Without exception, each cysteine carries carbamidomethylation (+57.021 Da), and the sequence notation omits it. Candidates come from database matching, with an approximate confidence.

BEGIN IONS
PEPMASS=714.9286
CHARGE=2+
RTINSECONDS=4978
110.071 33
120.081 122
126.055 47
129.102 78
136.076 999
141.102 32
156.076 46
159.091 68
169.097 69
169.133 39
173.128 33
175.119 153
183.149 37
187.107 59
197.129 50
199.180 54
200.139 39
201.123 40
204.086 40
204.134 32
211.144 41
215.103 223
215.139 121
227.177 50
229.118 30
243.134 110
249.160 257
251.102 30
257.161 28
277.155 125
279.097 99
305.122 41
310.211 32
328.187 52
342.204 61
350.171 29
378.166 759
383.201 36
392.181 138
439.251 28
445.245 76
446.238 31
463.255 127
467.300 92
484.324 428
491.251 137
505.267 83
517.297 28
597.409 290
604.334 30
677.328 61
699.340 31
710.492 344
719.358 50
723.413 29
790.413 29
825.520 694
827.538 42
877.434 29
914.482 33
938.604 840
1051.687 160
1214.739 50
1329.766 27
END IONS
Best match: VDYILDIIPIVR
Est. probability: 99%
Formula: C68H113N15O18; Calculated monoisotopic mass: 1427.8388 Da; Error: +2.7 ppm; Cleavages seen: 9 of 11; Protein's organism: Psylliodes chrysocephalus; Neutral mass: 1427.843 Da; Stretches of unproven order: P9-V11
Marked peaks: immonium Y at 136.076, y1 at 175.119, int IP-CO at 183.149, a2 at 187.107, int IL-CO at 199.180, int LD-CO at 201.123, int IP at 211.144, b2 at 215.103, int IL at 227.177, int LD at 229.118, int YI-CO at 249.160, int DY-CO at 251.102, y2-NH3 at 257.161, int YI at 277.155, int DY at 279.097, int PIV at 310.211, int ILD at 342.204, a3 at 350.171, b3 at 378.166, int DYI at 392.181, int DIIP at 439.251, a4 at 463.255, y4-NH3 at 467.300, y4 at 484.324, b4 at 491.251, int DYIL at 505.267, y5 at 597.409, b5 at 604.334, y6 at 710.492, b6 at 719.358, y7 at 825.520, y8 at 938.604, y9 at 1051.687, y11 at 1329.766

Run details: The sample was prepared from Psylliodes chrysocephalus. Sample conditions: material: whole body, adult females (pool of 4). The digesting enzyme was trypsin. Fragment spectra were generated by HCD and measured on Q Exactive.